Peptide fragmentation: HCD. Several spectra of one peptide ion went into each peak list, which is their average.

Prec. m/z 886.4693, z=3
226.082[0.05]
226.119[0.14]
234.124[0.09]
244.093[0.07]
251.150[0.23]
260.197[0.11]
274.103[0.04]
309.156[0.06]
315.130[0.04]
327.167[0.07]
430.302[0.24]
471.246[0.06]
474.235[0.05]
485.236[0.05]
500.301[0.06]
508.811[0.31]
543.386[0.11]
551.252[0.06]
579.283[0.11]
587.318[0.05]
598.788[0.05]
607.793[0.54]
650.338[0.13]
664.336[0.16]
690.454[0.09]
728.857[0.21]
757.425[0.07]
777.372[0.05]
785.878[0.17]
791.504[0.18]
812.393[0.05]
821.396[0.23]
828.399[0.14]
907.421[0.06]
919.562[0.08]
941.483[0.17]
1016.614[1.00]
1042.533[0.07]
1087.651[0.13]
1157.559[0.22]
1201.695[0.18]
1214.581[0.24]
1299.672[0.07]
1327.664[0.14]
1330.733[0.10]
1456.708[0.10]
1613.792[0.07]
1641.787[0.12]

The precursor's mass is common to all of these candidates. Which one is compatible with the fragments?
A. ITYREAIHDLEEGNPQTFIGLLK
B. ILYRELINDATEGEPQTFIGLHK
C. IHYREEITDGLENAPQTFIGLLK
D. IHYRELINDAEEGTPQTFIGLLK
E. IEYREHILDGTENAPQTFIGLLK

IHYREEITDGLENAPQTFIGLLK, labeled C. Matching the b and y ions to the spectrum gives 10 for A, 3 for B, 27 for C, 11 for D and 21 for E.

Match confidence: very high
Fragment ions: 226.082 int. EN-H2O | 226.119 int. PQ | 244.093 int. EN | 251.150 b2+ | 260.197 y2+ | 274.103 int. TDG | 309.156 int. PQT-H2O | 315.130 int. ENA | 327.167 int. PQT | 430.302 y4+ | 471.246 b7++ | 474.235 int. PQTF | 500.301 y9-NH3++ | 508.811 y9++ | 543.386 y5+ | 579.283 b9++ | 587.318 int. PQTFI | 598.788 b10-H2O++ | 607.793 b10++ | 664.336 b11++ | 690.454 y6+ | 728.857 b12++ | 777.372 b13-NH3++ | 785.878 b13++ | 791.504 y7+ | 812.393 b14-H2O++ | 821.396 b14++ | 828.399 b6+ | 919.562 y8+ | 941.483 b7+ | 1016.614 y9+ | 1042.533 b8+ | 1087.651 y10+ | 1157.559 b9+ | 1201.695 y11+ | 1214.581 b10+ | 1299.672 a11+ | 1327.664 b11+ | 1330.733 y12+ | 1456.708 b12+ | 1613.792 a14+ | 1641.787 b14+